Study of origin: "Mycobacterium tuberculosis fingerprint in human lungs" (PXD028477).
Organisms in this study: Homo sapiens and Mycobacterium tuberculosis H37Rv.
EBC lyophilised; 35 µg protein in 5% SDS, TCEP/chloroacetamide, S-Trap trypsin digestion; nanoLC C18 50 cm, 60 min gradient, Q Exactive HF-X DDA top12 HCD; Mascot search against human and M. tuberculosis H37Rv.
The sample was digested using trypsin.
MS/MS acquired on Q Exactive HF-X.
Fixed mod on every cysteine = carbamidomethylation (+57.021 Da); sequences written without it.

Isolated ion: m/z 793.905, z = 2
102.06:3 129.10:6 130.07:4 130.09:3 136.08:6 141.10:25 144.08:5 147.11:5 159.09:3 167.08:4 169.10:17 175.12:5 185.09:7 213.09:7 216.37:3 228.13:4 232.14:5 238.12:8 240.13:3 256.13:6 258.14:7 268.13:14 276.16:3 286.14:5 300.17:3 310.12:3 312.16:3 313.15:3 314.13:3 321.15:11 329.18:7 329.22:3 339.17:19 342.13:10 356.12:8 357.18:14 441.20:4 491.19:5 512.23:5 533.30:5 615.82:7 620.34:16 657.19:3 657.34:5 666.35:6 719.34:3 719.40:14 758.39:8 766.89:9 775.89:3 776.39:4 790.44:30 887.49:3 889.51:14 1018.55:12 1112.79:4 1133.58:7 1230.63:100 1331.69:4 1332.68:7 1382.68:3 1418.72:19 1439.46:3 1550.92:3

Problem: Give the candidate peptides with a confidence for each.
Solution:
* APSTPDEVAVSSTLGR - very strong

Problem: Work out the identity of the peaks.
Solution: immonium E (102.06); a_2 (141.10); int. PS-18 (167.08); b_2 (169.10); y_1 (175.12); int. PS (185.09); int. PD (213.09); a_3 (228.13); y_2 (232.14); b_3-18 (238.12); int. AVS-18 (240.13); b_3 (256.13); int. AVS (258.14); int. PST-18 (268.13); int. PST (286.14); int. TPD (314.13); a_4 (329.18); b_4-18 (339.17); int. PDE (342.13); b_4 (357.18); int. PDEV (441.20); int. PDEVA (512.23); y_5 (533.30); y_12(2+) (615.82); y_6 (620.34); y_13-18(2+) (657.34); y_13(2+) (666.35); y_7 (719.40); y_15(2+) (758.39); y_8 (790.44); y_9 (889.51); y_10 (1018.55); y_11 (1133.58); y_12 (1230.63); y_13 (1331.69); y_14 (1418.72)

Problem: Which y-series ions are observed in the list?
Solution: y1, y2, y5, y6, y7, y8, y9, y10, y11, y12, y13, y14 and y15.